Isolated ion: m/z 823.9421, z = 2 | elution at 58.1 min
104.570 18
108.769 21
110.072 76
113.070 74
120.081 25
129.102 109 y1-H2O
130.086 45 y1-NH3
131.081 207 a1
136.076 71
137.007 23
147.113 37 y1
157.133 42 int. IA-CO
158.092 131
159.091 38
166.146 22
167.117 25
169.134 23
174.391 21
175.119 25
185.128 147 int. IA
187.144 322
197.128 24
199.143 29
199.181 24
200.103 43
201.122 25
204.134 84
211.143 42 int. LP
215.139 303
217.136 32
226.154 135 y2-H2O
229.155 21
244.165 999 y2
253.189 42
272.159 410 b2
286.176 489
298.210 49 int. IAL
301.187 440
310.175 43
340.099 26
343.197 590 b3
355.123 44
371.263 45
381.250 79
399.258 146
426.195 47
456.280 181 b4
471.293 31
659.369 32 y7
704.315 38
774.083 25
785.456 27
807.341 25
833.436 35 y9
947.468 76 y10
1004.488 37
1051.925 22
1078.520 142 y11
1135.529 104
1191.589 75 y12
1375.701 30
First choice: (+57.02)-TIALIMNSSGSTGLPK (prob. 0.70) or something else (prob. 0.30)

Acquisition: Enzymatic digestion was performed using trypsin. Spectra were acquired by HCD fragmentation; the instrument was Q Exactive.